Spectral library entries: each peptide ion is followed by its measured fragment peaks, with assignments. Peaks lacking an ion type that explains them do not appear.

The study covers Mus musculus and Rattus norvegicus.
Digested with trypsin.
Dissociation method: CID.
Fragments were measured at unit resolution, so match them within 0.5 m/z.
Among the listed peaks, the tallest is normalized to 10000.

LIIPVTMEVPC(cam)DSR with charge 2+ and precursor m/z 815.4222
262.2 = 318 y2
340.3 = 296 b3
634.3 = 5195 y5
635.3 = 1295 y5 iso1
637.4 = 569 b6
646.1 = 10000 y11(2+)
702.7 = 3279 y12(2+)
733.4 = 1331 y6
734.5 = 585 y6 iso1
768.6 = 206 b7
862.5 = 1202 y7
863.5 = 610 y7 iso1
869.6 = 244 a8
897.7 = 292 b8
979.6 = 218 b9-17
993.5 = 910 y8
994.5 = 544 y8 iso1
996.6 = 1050 b9
997.7 = 668 b9 iso1
1094.5 = 1735 y9
1095.6 = 1048 y9 iso1
1193.7 = 255 y10
1290.7 = 3130 y11
1291.6 = 2441 y11 iso1
Match probability: 0.99

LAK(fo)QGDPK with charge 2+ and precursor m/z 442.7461
129.0 = 423 y1-18
147.1 = 320 y1
157.1 = 421 a2
185.1 = 532 b2
226.1 = 1498 y2-18
244.1 = 9224 y2
341.2 = 1459 b3
416.2 = 906 y4
469.2 = 694 b4
526.4 = 321 b5
544.3 = 1576 y5
613.4 = 247 a6
623.3 = 580 b6-18
624.4 = 626 b6-17
641.3 = 10000 b6
700.4 = 2661 y6
771.4 = 876 y7
Match probability: 0.90